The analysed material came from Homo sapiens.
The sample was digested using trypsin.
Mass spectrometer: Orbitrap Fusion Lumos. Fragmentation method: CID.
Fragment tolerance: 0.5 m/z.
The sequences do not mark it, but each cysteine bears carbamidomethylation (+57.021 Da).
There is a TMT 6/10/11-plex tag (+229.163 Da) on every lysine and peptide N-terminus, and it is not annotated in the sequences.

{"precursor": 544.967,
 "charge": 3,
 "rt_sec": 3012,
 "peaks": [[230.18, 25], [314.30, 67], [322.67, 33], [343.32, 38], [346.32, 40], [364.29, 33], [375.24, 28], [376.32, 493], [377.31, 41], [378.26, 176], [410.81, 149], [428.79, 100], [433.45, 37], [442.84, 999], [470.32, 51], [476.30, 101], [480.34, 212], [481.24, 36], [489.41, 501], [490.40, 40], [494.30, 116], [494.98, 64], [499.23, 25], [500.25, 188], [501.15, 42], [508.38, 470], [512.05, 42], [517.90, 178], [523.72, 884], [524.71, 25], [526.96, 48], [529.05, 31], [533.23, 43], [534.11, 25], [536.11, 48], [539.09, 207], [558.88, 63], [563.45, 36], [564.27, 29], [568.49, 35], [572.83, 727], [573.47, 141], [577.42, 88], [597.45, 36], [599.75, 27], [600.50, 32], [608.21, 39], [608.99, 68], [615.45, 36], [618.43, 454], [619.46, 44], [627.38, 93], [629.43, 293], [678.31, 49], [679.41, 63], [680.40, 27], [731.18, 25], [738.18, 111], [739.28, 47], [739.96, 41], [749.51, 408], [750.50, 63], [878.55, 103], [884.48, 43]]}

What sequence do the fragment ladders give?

Neutral mass 1631.879 Da (precursor m/z 544.967, 3+).

y ladder (C-terminus first), start = water + proton (19.018):
y1 376.32: +357.30 = K(+229.16)
y2 489.41: +113.09 = L/I
y3 618.43: +129.02 = E
y4 749.51: +131.08 = M
y5 878.55: +129.04 = E
Remaining mass between the last y ion and MH+: 754.34 = a gap of unknown composition

Stepping through the b ions from the N-terminus, beginning from a proton (1.007):
b1 343.32: +342.31 = L/I with the terminal +229.16
b2 480.34: +137.02 = H
b3 627.38: +147.04 = possibly F, or M(+15.99)
b5 884.48: +257.10 = possibly A + W, or C(+57.02) + P, or E + Q, or R + T (order not shown)

b 627.38 plus y 878.55 differs from the neutral mass plus two protons by 127.96 = Q

Combined: LH[147.04 Da]QEMELK. These steps give only the mass of each gap. I and L are not distinguished.

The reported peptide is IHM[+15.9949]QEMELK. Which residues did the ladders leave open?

Gap 147.04 -> M[+15.9949] (147.035)
The peptide's calculated mass is 1631.878 Da.

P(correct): 99%
Annotation: b1 at 343.32, y4++ at 375.24, y1 at 376.32, y1 iso1 at 377.31, b4++ at 378.26, b5++ at 442.84, b2 at 480.34, b2 iso1 at 481.24, y2 at 489.41, y2 iso1 at 490.40, b6++ at 508.38, precursor-H2O+++ at 539.09, b7++ at 572.83, y7++ at 577.42, y3 at 618.43, y3 iso1 at 619.46, b3 at 627.38, b8++ at 629.43, y4 at 749.51, y4 iso1 at 750.50, y5 at 878.55, b5 at 884.48